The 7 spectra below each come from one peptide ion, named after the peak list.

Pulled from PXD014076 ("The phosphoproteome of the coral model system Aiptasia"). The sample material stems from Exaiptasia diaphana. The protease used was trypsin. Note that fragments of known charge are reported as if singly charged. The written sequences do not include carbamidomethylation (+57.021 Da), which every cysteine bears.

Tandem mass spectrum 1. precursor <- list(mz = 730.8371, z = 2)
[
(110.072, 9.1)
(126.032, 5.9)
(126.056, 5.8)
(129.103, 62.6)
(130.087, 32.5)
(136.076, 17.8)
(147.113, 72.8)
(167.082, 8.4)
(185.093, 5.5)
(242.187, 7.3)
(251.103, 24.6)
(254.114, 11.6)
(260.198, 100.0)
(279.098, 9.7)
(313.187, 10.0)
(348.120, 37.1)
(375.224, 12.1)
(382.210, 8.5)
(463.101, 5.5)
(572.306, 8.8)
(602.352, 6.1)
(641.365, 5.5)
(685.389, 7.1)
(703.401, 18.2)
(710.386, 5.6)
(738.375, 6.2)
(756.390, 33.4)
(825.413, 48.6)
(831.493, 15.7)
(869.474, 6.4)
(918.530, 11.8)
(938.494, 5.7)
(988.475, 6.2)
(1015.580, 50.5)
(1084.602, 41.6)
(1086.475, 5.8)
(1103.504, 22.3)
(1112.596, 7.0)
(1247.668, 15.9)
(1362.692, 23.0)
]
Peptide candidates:
#1 DYS(ph)PSKTNIDIK, 0.99
Annotated peaks:
  260.198 y2
  147.113 y1
  129.103 y1-H2O
  1015.580 y9
  1084.602 y10-H3PO4
  348.120 b3-H3PO4
  130.087 y1-NH3
  251.103 a2
  1103.504 b10-H3PO4
  703.401 y6
  136.076 imm Y
  1247.668 y11-H3PO4
  831.493 y7
  375.224 y3
  918.530 y8
  313.187 internal PSK
  279.098 b2
  167.082 internal PS-H2O
  242.187 y2-H2O
  685.389 y6-H2O
  988.475 b9-H3PO4
  602.352 y5
  185.093 internal PS
  641.365 internal PSKTNI

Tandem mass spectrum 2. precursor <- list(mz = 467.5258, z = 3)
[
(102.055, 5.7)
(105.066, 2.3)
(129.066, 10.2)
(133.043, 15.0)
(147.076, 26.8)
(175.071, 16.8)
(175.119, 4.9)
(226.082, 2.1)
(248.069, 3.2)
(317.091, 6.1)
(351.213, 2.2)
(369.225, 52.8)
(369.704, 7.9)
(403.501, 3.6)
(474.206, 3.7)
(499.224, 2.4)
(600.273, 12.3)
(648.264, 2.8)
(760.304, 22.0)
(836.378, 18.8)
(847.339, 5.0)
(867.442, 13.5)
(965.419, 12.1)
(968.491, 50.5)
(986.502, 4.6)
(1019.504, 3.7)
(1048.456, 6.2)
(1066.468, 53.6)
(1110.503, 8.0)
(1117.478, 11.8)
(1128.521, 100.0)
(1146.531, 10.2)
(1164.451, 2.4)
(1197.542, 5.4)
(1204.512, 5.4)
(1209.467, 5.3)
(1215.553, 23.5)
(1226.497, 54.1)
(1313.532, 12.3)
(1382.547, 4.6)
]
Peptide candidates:
#1 SSCTESRGS(ph)PPR, 0.90
#2 SSCTES(ph)RGSPPR, 0.10
The fragments leave the site open.
Annotated peaks for the first candidate:
  1128.521 y10-H3PO4
  1226.497 y10
  1066.468 y9
  369.225 y3
  968.491 y9-H3PO4
  147.076 a2
  1215.553 y11-H3PO4
  836.378 y7
  175.071 b2
  133.043 imm C(cam)
  867.442 y8-H3PO4
  1313.532 y11
  965.419 y8
  369.704 y7-H3PO4^2
  1048.456 y9-H2O
  317.091 b3-H2O
  102.055 imm E
  1209.467 y10-NH3
  847.339 b8-H2O
  175.119 y1
  474.206 y8-H2O^2
  248.069 internal SC
  648.264 y11-H2O^2
  351.213 y3-H2O

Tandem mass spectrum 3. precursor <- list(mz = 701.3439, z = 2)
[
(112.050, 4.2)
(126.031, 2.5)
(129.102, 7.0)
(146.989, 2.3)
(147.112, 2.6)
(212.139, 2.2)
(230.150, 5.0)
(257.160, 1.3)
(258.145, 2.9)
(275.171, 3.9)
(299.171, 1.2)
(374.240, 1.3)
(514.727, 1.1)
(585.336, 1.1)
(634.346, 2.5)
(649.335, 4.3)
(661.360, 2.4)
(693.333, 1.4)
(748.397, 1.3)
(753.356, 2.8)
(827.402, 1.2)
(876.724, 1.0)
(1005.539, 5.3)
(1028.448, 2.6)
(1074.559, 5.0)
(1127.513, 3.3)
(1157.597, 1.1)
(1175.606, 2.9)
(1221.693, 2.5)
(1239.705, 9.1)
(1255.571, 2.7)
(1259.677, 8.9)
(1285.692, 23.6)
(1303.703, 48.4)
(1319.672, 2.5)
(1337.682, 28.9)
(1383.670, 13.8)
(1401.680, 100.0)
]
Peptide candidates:
#1 KTS(ph)GSLVGM(ox)AVQK, 0.95
Annotated peaks:
  1401.680 parent
  129.102 y1-H2O
  1005.539 y10
  230.150 b2
  1074.559 y11-H3PO4
  649.335 y6
  275.171 y2
  1127.513 b11
  258.145 y2-NH3
  1175.606 y12-H3PO4
  753.356 b7
  1255.571 b12
  1028.448 b10
  147.112 y1
  212.139 b2-H2O
  374.240 y3
  257.160 y2-H2O
  748.397 y7
  299.171 b3-H3PO4
  585.336 y6-CH4SO
  514.727 b10^2
  1157.597 b12-H3PO4

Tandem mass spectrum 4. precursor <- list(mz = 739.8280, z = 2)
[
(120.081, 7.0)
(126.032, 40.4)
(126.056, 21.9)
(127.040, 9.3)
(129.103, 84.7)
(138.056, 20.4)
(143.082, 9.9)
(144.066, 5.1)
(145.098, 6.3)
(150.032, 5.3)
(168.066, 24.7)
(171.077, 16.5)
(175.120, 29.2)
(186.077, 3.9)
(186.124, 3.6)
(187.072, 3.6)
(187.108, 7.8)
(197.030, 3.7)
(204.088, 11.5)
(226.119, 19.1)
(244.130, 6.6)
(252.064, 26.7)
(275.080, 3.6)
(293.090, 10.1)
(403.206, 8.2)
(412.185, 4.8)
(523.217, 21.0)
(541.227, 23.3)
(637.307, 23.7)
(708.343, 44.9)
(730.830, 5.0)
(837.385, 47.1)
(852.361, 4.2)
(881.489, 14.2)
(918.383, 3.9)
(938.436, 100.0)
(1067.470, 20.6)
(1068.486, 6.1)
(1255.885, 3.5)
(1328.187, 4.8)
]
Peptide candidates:
#1 (pyro)-QGDKETEASFNNR, 0.99
Annotated peaks:
  938.436 y8
  837.385 y7
  708.343 y6
  175.120 y1
  637.307 y5
  541.227 b5
  523.217 b5-H2O
  1067.470 y9
  403.206 y3
  120.081 imm F
  244.130 internal DK
  730.830 parent-H2O^2
  412.185 b4

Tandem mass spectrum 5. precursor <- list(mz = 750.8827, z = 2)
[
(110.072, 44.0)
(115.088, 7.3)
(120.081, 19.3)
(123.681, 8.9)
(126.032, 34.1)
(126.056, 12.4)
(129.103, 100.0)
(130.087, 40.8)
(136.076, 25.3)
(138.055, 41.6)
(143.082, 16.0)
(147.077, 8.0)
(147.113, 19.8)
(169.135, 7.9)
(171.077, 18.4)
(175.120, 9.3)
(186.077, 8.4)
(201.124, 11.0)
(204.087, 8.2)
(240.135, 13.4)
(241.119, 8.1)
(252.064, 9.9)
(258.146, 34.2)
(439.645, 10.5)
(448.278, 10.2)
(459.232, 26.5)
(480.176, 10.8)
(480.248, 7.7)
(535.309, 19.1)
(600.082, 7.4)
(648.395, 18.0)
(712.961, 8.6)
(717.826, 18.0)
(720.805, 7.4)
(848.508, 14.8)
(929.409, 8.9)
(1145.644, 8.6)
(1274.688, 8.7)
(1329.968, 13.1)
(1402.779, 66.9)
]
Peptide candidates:
#1 KES(ph)EVSLLSTSIK, 0.95
Annotated peaks:
  129.103 y1-H2O
  130.087 y1-NH3
  258.146 b2
  147.113 y1
  535.309 y5
  648.395 y6
  848.508 y8
  240.135 b2-H2O
  448.278 y4
  1274.688 y12-H3PO4
  1145.644 y11-H3PO4
  241.119 b2-NH3

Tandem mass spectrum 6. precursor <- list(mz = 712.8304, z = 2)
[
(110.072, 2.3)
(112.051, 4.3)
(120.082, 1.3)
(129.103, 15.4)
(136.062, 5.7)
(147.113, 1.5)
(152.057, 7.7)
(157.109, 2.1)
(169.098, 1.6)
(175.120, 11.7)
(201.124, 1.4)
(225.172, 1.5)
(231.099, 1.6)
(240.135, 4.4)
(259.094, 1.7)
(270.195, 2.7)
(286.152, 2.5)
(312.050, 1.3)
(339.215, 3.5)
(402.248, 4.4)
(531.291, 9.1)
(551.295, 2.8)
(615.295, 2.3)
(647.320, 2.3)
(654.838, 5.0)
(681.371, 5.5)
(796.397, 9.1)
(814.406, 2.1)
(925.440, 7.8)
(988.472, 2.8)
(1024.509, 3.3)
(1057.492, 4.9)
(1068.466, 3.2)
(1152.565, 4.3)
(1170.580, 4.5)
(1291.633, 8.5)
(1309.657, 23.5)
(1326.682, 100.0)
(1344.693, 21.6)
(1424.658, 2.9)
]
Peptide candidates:
#1 RLS(ph)NLDDEVQR, 0.99
Annotated peaks:
  175.120 y1
  796.397 b7-H3PO4
  531.291 y4
  925.440 b8-H3PO4
  681.371 b6-H3PO4
  1057.492 y9-H3PO4
  1170.580 y10-H3PO4
  402.248 y3
  1152.565 b10-H3PO4
  339.215 b3-H3PO4
  1024.509 b9-H3PO4
  1424.658 parent
  988.472 y8
  270.195 b2
  286.152 y2-NH3
  157.109 y1-H2O

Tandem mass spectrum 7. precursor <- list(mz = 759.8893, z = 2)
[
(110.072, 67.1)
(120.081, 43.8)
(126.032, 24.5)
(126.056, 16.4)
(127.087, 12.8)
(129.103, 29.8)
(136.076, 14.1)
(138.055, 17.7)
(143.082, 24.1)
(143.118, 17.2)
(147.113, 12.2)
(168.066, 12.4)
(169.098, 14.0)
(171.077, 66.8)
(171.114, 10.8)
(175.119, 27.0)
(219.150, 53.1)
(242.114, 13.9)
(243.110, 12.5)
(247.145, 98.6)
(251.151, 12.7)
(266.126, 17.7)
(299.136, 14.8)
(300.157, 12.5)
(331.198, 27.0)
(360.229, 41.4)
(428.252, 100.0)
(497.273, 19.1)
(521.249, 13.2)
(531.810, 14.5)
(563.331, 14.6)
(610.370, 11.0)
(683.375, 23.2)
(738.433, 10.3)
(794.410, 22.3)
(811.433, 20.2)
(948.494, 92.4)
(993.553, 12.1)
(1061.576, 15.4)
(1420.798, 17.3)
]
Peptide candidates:
#1 VFLLHQSVS(ph)PPSK, 0.95
Annotated peaks:
  428.252 y4
  247.145 b2
  948.494 y9-H3PO4
  110.072 imm H
  219.150 a2
  120.081 imm F
  360.229 b3
  129.103 y1-H2O
  331.198 y3
  683.375 y7-H3PO4
  811.433 y8-H3PO4
  497.273 y5-H3PO4
  266.126 internal HQ
  1061.576 y10-H3PO4
  251.151 internal LH
  147.113 y1
  993.553 b9-H3PO4
  610.370 b5
  738.433 b6